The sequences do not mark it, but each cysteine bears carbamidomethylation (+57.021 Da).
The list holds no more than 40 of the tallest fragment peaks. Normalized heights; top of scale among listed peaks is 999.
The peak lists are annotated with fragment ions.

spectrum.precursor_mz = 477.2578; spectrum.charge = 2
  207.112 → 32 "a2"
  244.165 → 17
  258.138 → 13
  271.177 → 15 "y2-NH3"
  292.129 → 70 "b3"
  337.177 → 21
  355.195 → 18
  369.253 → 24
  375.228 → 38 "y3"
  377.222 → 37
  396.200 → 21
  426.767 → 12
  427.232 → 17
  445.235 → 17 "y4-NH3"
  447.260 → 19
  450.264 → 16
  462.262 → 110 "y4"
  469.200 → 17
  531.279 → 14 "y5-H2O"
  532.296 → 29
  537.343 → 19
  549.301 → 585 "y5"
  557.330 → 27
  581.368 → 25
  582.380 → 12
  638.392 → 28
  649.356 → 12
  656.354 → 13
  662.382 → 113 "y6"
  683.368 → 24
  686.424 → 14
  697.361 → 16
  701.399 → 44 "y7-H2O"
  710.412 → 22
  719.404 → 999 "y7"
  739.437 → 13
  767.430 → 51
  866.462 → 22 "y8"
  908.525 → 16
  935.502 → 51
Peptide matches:
#1 SFGISSSLR, confident
Modifications: none; Formula: C41H68N12O14; Mass error: +3.4 ppm; Explained intensity: 77%; Cleavages seen: 6 of 8; Observed mass: 952.501 Da; Order taken from the database: S7-R9

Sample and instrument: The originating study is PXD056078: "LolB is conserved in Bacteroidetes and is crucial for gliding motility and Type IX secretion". The sample analysed here came from Flavobacterium johnsoniae. The proteins had been digested by trypsin. The instrument in this experiment was timsTOF Pro.